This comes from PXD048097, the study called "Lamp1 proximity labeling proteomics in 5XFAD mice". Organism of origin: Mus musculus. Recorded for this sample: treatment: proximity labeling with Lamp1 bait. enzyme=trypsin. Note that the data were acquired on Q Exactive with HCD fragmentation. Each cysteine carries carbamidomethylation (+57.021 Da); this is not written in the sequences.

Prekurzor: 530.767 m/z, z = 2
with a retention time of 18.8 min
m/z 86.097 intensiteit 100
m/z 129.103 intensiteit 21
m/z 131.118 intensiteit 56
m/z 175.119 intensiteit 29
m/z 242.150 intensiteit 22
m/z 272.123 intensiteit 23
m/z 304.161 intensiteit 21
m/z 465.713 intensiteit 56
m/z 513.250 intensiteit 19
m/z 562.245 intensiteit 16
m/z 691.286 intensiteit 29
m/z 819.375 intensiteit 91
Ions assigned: imm. L/I at 86.097; y1 at 175.119; b2 at 242.150; y2 at 304.161; y7-NH3 2+ at 465.713; y4 at 562.245; y5 at 691.286; y6 at 819.375
Leading candidate: LQKEEEER [very strong]
PTMs: none; Theoretical neutral mass: 1059.5197 Da; Bonds covered: 5 of 7; Protein: Calcium-dependent secretion activator 1 (Cadps, Q80TJ1); Location: 106-113; Taxon: Mus musculus; Observed mass: 1059.519 Da; Residues the ladder does not order: L1-Q2